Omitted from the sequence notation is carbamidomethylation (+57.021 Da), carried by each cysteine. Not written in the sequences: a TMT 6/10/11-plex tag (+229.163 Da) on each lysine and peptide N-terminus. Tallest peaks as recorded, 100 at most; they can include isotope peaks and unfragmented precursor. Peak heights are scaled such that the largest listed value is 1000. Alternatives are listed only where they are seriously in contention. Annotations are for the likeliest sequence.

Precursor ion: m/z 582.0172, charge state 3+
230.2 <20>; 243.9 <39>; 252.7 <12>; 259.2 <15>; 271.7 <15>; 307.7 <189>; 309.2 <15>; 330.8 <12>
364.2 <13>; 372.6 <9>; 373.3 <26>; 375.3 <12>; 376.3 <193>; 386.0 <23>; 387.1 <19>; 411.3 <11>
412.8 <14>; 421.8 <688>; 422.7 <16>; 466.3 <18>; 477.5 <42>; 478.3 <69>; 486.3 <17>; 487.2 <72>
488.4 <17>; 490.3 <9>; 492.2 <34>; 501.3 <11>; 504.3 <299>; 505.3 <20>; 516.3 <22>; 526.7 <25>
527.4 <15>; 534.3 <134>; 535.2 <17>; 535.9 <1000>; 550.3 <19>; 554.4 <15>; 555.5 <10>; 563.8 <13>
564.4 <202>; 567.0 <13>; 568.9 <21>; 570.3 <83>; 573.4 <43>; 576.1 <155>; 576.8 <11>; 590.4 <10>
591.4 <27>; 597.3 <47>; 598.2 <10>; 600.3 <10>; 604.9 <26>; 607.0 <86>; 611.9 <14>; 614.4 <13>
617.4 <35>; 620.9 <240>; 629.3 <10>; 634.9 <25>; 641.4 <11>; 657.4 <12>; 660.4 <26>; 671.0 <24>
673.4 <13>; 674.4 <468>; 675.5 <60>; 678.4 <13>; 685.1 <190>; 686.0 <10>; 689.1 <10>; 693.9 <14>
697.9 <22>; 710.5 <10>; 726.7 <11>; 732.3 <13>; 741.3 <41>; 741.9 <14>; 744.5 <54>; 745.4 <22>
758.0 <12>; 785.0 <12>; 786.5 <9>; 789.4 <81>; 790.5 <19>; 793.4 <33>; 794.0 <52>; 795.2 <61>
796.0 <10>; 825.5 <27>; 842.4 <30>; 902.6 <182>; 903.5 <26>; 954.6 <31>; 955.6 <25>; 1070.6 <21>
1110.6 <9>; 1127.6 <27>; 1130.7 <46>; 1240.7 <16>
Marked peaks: y1 +K = 376.3, y2 +Q = 504.3, y3 +L = 617.4, y4 +G = 674.4, y5 +D = 789.4, y6 +I = 902.6, y8 +LD = 1130.7, b3++ +RLD = 307.7, b5 +LD = 842.4, b5++ = 421.8, b6++ +I = 478.3, b7 +D = 1070.6, b7++ = 535.9, b8 +G = 1127.6, b8++ = 564.4, b9++ +L = 620.9, b10++ +Q = 685.1, b3-NH3 = 597.3, b5-NH3 = 825.5, p-H2O+++ = 576.1, y2 M+1 = 505.3, b3-NH3 M+1 = 598.2, y4 M+1 = 675.5, y5 M+1 = 790.5, y6 M+1 = 903.5
Candidate: RLDLDIDGLQK
Confidence: very high
Error: +0.1 ppm
Bond coverage: 7 of 10
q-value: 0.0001
Source protein: Centriolar coiled-coil protein of 110 kDa (CCP110, O43303)
Location: 587-597
Taxon: Homo sapiens
Measured neutral mass: 1743.030 Da
Residues the ladder does not order: R1-D3, L4-D5

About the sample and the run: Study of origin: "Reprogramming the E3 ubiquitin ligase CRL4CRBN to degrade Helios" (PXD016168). The sample analysed here came from Homo sapiens. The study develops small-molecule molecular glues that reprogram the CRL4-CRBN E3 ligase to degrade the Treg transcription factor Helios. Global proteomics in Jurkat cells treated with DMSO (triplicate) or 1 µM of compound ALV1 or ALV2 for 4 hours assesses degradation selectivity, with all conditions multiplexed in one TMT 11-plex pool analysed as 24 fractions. Recorded for this sample: run type: fraction series; strain: Jurkat; material: cells; health: T-cell acute lymphoblastic leukemia cell line; time: 4 hours; tmt channels: vehicle (DMSO) x3, ALV1 1 µM, ALV2 1 µM; fraction: 3. The protease used was trypsin. MS/MS on Orbitrap Fusion Lumos, fragmentation by CID. Fragment tolerance: 0.5 m/z.